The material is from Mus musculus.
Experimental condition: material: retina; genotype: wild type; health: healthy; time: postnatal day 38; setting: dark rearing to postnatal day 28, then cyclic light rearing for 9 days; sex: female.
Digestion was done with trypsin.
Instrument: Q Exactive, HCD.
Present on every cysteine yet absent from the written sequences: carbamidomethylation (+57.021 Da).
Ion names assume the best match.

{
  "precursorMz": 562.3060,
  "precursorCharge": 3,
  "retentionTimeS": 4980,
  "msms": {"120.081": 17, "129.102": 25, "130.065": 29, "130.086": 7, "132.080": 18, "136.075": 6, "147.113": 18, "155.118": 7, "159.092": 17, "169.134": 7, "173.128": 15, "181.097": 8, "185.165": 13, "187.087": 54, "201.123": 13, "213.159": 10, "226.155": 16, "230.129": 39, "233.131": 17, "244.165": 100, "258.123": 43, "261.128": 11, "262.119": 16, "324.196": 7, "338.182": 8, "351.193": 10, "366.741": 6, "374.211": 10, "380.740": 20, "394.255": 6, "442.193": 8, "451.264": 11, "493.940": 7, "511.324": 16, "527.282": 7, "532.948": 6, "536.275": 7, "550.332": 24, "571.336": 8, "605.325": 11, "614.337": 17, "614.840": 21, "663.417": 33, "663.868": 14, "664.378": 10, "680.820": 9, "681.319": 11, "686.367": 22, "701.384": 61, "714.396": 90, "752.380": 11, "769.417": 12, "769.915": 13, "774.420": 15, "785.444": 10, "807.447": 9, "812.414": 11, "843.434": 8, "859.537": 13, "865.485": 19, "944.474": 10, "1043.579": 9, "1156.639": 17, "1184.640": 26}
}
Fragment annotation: 129.102 is y1-H2O; 130.086 is y1-NH3; 147.113 is y1; 159.092 is imm. W; 173.128 is internal TV-CO; 201.123 is internal TV; 226.155 is y2-H2O; 230.129 is a2; 244.165 is y2; 258.123 is b2; 351.193 is y6^2; 527.282 is b9-H2O^2; 536.275 is b9^2; 605.325 is y10-H2O^2; 614.337 is y10^2; 614.840 is y10^2 isotope; 663.868 is y11^2; 701.384 is y6; 714.396 is y12^2; 769.915 is b13^2; 807.447 is y13^2
Peptide candidates:
* AWTVEQLRSEQLPK 99%
Calculated monoisotopic mass: 1683.8944 Da
Mass error: +1.0 ppm
Backbone bonds with an ion: 8 of 13
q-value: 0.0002
Species: Mus musculus
Residues the ladder does not order: E5-R8, E10-L12